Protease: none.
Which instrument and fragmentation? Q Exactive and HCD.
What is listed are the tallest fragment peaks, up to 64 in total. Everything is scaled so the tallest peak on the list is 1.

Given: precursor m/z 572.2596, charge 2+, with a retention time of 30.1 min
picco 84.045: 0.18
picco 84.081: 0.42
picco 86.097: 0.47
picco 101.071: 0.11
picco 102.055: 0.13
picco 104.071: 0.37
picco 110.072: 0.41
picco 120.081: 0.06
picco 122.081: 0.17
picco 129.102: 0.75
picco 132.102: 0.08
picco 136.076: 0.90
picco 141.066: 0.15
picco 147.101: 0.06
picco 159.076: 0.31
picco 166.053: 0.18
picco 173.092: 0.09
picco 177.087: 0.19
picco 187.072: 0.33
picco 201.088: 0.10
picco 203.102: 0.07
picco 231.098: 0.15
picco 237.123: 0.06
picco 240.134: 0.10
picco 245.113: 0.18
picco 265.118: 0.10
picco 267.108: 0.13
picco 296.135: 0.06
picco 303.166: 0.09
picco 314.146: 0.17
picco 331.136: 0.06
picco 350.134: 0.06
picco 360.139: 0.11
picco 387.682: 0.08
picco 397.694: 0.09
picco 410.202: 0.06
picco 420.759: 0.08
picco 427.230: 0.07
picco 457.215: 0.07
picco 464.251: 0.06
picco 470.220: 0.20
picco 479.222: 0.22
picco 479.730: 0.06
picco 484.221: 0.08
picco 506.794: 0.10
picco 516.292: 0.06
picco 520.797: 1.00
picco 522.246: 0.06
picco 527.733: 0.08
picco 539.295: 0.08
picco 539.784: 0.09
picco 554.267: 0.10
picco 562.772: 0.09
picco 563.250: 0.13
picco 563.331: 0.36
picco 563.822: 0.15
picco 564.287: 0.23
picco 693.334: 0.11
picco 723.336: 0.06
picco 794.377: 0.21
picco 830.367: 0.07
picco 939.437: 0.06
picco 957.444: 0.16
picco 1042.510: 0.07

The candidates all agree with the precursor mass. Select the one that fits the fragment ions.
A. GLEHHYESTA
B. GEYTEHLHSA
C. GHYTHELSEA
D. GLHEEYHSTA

B, namely GEYTEHLHSA.

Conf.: secure
Peak identities:
177.09 y2
314.15 y3
427.23 y4
564.29 y5
693.33 y6
794.38 y7
397.69 y7++
957.44 y8
479.22 y8++
187.07 b2
350.13 b3
830.37 b7
484.22 b8++
527.73 b9++
296.14 y3-H2O
939.44 y8-H2O
470.22 y8-H2O++
159.08 a2
563.25 p-H2O++
203.10 internal-TE-CO
231.10 internal-TE
237.12 internal-YT-CO
265.12 internal-YT
267.11 internal-EH
84.05 E-H2O immonium
86.10 L/I immonium
102.06 E immonium
110.07 H immonium
136.08 Y immonium